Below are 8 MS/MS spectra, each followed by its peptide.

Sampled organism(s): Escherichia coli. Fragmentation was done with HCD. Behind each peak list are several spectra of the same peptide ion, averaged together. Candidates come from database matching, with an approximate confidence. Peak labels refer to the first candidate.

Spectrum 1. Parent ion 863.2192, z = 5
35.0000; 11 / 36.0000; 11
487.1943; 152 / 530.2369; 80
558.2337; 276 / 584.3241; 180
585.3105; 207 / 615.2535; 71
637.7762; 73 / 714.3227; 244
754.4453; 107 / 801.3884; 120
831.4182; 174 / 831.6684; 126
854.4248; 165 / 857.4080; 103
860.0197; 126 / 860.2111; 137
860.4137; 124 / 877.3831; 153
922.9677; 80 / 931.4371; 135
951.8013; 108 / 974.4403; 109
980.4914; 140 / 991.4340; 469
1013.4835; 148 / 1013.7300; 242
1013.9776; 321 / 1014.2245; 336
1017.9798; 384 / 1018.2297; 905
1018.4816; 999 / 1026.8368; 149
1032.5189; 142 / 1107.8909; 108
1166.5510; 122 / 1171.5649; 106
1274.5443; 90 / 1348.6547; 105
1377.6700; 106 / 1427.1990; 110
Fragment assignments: 487.1943 b4 | 530.2369 a5 | 558.2337 b5 | 615.2535 b6 | 637.7762 b12++ | 714.3227 b7 | 754.4453 y7 | 854.4248 y15++ | 877.3831 b8 | 922.9677 y16++ | 980.4914 y26+++ | 991.4340 b9 | 1032.5189 y28+++ | 1107.8909 y30+++ | 1274.5443 b12
Candidates: {"GYEHAGVYNPEGVGGTHVMYVLHHADQPELYHGLPKDPK": 0.90}
Mods: none
Theoretical neutral mass: 4311.0596 Da
Organism: Escherichia coli
Residues whose order the peaks leave open: G1-H4, P10-E11, G14-H23, A25-H32, G33-K39

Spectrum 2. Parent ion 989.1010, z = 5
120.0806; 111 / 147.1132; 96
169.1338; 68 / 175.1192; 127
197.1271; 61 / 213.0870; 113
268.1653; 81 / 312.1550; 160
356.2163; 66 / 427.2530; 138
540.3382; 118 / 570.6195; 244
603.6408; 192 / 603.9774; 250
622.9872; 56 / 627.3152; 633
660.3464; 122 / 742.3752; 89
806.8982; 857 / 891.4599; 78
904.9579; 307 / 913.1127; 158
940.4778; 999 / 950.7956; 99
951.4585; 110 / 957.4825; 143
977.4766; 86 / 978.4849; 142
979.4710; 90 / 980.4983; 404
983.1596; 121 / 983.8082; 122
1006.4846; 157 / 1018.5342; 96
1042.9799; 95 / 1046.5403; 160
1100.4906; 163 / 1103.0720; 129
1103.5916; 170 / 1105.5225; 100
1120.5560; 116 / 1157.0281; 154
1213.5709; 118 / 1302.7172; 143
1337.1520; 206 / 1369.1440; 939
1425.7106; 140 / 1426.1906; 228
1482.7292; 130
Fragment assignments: 169.1338 int PV-CO | 175.1192 y1 | 197.1271 int PV | 213.0870 int PD | 268.1653 int PVA | 312.1550 int PDV | 570.6195 b17+++ | 603.6408 b18+++ | 603.9774 b18+++ isotope | 627.3152 b19+++ | 660.3464 b20+++ | 742.3752 b15++ | 806.8982 b16++ | 904.9579 b18++ | 913.1127 y23+++ | 940.4778 b19++ | 950.7956 y24+++ | 978.4849 y16++ | 1018.5342 y8 | 1042.9799 y17++ | 1046.5403 b21++ | 1100.4906 y18++ | 1103.0720 b22++ | 1103.5916 b22++ isotope | 1157.0281 y19++ | 1213.5709 y20++ | 1337.1520 y23-CH4SO++ | 1369.1440 y23++ | 1425.7106 y24++ | 1426.1906 y24++ isotope
Candidates: {"GLGHAVLC[Carbamidomethyl]AHPVVGDEPVAVILPDVILDEYESDLSQDNLAEM[Oxidation]IRR": 0.90}
Mods: carbamidomethylation on C8 and oxidation on M42
Theoretical neutral mass: 4940.4688 Da
Organism: Escherichia coli
Residues whose order the peaks leave open: G1-D15, P23-V25, Y30-D37, N38-R44

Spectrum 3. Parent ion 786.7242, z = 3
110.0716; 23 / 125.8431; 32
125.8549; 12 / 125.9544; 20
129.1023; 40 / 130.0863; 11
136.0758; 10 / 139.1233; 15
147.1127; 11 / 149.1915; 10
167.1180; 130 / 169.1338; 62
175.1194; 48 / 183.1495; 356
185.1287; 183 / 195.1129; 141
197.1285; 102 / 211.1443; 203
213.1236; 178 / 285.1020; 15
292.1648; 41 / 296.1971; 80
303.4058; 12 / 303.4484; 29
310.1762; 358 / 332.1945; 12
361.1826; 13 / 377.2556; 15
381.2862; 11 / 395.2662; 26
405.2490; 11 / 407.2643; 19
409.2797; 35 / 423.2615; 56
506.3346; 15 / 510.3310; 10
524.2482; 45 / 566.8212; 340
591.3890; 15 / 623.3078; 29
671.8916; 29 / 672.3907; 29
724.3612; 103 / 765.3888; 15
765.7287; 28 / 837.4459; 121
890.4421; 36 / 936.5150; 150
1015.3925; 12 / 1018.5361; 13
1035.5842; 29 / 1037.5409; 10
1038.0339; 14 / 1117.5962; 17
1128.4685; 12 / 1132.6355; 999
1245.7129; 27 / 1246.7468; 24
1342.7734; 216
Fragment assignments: 110.0716 immonium H | 129.1023 y1-H2O | 130.0863 y1-NH3 | 147.1127 y1 | 285.1020 b2 | 332.1945 y3 | 672.3907 y13++ | 765.3888 parent-CH4SO+++ | 765.7287 parent-CH4SO+++ isotope | 890.4421 y9 | 1015.3925 b9 | 1018.5361 y10 | 1037.5409 y20++ | 1038.0339 y20++ isotope | 1117.5962 y11 | 1128.4685 b10
Candidates: {"HM[Oxidation]GWTEAADLIVKGMEGAINAK": 0.90}
Mods: oxidation on M2
Theoretical neutral mass: 2357.1508 Da
Organism: Escherichia coli
Residues whose order the peaks leave open: H1-M2, G3-D9, G14-I19, N20-A21

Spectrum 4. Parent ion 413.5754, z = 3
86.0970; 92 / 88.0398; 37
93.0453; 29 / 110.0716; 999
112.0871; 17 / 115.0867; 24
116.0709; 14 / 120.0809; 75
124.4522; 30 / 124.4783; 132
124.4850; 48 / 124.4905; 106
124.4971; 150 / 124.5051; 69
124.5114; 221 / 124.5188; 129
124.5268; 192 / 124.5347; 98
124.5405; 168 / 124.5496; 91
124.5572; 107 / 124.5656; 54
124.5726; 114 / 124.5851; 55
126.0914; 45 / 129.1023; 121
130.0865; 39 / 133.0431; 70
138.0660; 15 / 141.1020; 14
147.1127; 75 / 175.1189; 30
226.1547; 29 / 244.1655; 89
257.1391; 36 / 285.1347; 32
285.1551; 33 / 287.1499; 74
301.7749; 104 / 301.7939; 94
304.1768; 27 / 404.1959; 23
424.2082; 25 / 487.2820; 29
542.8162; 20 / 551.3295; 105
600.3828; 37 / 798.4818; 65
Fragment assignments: 86.0970 immonium L/I | 110.0716 immonium H | 112.0871 immonium R-NH3 | 120.0809 immonium F | 129.1023 y1-H2O | 130.0865 y1-NH3 | 147.1127 y1 | 226.1547 y2-H2O | 244.1655 y2 | 257.1391 a2 | 285.1347 b2 | 424.2082 b3-NH3 | 542.8162 y9-NH3++ | 551.3295 y9++ | 600.3828 y5 | 798.4818 y7
Candidates: {"HFRPTSLRPK": 0.99}
Mods: none
Theoretical neutral mass: 1237.7044 Da
Organism: Escherichia coli
Residues whose order the peaks leave open: P4-T5, S6-R8

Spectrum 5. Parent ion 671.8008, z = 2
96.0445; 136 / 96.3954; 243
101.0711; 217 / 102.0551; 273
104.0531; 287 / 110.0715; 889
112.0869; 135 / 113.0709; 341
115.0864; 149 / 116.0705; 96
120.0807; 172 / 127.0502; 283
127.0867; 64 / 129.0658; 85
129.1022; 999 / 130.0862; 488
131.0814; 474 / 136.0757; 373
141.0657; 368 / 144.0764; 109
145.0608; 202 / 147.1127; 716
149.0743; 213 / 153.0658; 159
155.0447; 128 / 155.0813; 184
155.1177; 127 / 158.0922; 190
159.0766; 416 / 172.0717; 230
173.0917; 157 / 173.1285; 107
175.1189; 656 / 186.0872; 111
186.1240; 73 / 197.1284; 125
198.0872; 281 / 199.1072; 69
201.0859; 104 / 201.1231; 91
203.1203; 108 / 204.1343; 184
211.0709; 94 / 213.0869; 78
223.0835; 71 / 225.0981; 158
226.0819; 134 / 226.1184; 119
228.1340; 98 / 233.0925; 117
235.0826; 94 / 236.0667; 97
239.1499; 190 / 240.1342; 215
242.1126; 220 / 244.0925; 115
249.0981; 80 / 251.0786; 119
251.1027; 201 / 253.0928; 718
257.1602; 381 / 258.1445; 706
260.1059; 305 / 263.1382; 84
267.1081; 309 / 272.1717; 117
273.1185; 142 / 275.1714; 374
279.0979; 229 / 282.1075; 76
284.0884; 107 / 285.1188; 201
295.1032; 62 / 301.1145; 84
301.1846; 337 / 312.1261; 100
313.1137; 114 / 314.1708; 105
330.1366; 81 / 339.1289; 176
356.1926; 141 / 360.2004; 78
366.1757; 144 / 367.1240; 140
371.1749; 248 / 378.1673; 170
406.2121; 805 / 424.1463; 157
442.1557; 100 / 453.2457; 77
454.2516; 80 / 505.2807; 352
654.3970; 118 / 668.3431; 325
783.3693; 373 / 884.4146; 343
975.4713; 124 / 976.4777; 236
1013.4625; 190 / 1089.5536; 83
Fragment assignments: 101.0711 immonium Q | 102.0551 immonium E | 104.0531 immonium M | 129.1022 y1-H2O | 130.0862 y1-NH3 | 131.0814 a2 | 136.0757 immonium Y | 141.0657 b2-H2O | 147.1127 y1 | 159.0766 b2 | 198.0872 b3-H2O | 257.1602 y2-H2O | 258.1445 y2-NH3 | 273.1185 int TGN | 275.1714 y2 | 301.1145 int GNE | 313.1137 b4-NH3 | 330.1366 b4 | 378.1673 int N[Deamidated]YV | 406.2121 y3 | 442.1557 b5-NH3 | 505.2807 y4 | 668.3431 y5 | 783.3693 y6 | 884.4146 y7 | 1013.4625 y8
Candidates: {"GTGNETN[Deamidated]YVMQK": 0.99}
Mods: deamidation on N7
Theoretical neutral mass: 1341.5871 Da
Organism: Escherichia coli
Residues whose order the peaks leave open: G1-T2, G3-N4

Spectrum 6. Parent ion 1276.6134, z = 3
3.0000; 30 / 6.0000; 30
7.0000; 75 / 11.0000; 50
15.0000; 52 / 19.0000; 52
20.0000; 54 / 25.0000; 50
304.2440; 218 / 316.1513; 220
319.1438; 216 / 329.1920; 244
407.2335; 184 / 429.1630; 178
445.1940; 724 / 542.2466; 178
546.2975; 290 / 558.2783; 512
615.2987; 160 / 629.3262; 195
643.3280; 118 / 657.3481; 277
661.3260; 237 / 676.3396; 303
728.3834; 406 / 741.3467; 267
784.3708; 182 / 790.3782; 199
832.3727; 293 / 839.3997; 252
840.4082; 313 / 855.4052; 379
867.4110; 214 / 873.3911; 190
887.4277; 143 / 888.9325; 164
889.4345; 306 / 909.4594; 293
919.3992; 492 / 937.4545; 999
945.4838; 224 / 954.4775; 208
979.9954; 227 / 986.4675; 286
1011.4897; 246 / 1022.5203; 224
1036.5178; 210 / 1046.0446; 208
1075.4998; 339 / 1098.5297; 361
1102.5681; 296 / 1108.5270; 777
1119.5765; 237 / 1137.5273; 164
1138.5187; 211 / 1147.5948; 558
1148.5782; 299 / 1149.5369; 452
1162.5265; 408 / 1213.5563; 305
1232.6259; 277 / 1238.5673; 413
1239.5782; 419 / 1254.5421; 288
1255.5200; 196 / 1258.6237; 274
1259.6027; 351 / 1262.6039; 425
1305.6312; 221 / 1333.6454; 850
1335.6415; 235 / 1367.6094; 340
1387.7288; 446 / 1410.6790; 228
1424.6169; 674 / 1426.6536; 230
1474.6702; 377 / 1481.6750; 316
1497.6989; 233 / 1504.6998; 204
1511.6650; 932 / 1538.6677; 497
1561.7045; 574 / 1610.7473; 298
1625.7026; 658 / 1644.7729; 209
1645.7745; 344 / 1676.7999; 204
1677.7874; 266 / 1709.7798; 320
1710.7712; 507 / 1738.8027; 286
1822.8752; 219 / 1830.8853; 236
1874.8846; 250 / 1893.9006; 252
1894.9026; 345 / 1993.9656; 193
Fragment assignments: 676.3396 b6 | 741.3467 y13++ | 790.3782 b8 | 832.3727 y6 | 839.3997 b16++ | 855.4052 y7-CH4SO | 888.9325 b17++ | 889.4345 b17++ isotope | 909.4594 a9 | 919.3992 y7 | 937.4545 b9 | 945.4838 b18++ | 954.4775 y8-CH4SO | 979.9954 b19-H2O++ | 1011.4897 y9-CH4SO | 1036.5178 b20-H2O++ | 1075.4998 y9 | 1098.5297 y10-CH4SO | 1147.5948 b11 | 1162.5265 y10 | 1213.5563 y11-CH4SO | 1305.6312 b13 | 1333.6454 b26++ | 1424.6169 y12 | 1474.6702 y14-CH4SO | 1481.6750 y13 | 1538.6677 y14 | 1561.7045 y15-CH4SO | 1625.7026 y15 | 1677.7874 b16 | 1738.8027 y16 | 1874.8846 y18-CH4SO
Candidates: {"GRYEGIGGFPIGTQEDVLSLISGGFDSGVSSYM[Oxidation]LM[Oxidation]R": 0.90}
Mods: oxidation on M33 and oxidation on M35
Theoretical neutral mass: 3826.8182 Da
Organism: Escherichia coli
Residues whose order the peaks leave open: G1-I6, P10-I11, G12-T13, Q14-D16, S19-L20, F25-D26, G28-V29, S31-R36

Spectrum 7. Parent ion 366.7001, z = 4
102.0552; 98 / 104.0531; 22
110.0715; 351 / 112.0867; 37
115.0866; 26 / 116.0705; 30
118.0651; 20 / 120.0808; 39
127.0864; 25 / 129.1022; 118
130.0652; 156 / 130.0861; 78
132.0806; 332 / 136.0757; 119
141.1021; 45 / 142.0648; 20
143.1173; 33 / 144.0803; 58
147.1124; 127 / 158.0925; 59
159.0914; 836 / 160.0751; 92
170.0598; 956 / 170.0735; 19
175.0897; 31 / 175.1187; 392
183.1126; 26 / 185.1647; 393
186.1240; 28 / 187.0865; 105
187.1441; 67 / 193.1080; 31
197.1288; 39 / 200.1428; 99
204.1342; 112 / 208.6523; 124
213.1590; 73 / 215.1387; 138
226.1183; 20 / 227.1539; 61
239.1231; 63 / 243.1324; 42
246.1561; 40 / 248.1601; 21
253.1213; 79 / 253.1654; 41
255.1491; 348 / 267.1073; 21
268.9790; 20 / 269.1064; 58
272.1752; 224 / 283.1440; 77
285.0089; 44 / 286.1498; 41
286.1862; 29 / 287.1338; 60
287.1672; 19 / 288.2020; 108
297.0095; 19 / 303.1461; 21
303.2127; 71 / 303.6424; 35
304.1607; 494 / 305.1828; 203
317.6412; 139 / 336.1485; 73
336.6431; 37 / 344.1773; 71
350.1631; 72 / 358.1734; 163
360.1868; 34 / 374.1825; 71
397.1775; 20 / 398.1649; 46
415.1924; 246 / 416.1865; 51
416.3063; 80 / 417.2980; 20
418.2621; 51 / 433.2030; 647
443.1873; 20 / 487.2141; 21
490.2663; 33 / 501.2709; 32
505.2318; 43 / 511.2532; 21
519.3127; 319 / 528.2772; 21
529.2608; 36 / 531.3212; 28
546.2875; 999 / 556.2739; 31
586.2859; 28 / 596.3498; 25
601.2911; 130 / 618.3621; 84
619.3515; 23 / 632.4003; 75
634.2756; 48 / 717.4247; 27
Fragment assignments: 102.0552 immonium E | 104.0531 immonium M | 110.0715 immonium H | 112.0867 immonium R-NH3 | 129.1022 y1-H2O | 130.0861 y1-NH3 | 147.1124 y1 | 200.1428 y3-NH3++ | 208.6523 y3++ | 253.1213 b4++ | 269.1064 b2 | 286.1862 y2-NH3 | 303.2127 y2 | 317.6412 b5++ | 350.1631 b9+++ | 374.1825 b6++ | 505.2318 b4 | 531.3212 y4 | 618.3621 y5 | 634.2756 b5 | 717.4247 y6
Candidates: {"HMVHELVSN[Deamidated]LRK": 0.90}
Mods: deamidation on N9
Theoretical neutral mass: 1462.7715 Da
Organism: Escherichia coli
Residues whose order the peaks leave open: H1-M2, V3-H4

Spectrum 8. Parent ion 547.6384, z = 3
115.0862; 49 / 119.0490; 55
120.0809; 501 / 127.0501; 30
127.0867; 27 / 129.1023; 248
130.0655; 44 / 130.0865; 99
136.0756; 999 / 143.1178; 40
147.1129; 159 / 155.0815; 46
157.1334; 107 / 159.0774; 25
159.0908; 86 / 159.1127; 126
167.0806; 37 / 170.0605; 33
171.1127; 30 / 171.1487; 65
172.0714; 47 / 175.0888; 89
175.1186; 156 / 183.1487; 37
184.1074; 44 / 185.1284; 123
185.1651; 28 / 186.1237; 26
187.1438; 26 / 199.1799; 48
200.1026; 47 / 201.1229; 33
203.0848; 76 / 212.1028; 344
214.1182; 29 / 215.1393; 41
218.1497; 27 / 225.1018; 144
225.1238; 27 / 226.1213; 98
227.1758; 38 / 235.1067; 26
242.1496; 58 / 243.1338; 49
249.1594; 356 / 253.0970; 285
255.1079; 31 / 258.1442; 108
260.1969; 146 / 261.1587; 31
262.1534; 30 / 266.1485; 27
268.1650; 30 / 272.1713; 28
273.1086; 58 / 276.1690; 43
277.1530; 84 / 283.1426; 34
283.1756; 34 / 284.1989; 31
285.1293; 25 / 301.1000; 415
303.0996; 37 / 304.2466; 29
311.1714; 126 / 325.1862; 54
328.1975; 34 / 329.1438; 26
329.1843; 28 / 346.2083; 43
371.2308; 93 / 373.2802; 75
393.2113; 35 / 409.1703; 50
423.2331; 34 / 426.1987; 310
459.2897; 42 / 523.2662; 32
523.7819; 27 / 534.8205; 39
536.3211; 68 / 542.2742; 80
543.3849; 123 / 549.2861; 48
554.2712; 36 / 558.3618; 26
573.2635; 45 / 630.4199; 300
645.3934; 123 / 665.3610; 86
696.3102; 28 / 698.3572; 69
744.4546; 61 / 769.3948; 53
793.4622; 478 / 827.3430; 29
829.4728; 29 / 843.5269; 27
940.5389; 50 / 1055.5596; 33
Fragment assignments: 129.1023 y1-H2O | 130.0865 y1-NH3 | 147.1129 y1 | 159.0908 immonium W | 201.1229 y2-NH3 | 218.1497 y2 | 328.1975 y3-H2O | 329.1843 y3-NH3 | 346.2083 y3 | 459.2897 y4 | 534.8205 y10++ | 558.3618 y5 | 573.2635 b5 | 645.3934 y6 | 744.4546 y7 | 843.5269 y8
Candidates: {"GN[Deamidated]TLWPQVVSVLQAK": 0.90}
Mods: deamidation on N2
Theoretical neutral mass: 1639.8934 Da
Organism: Escherichia coli
Residues whose order the peaks leave open: G1-W5, P6-Q7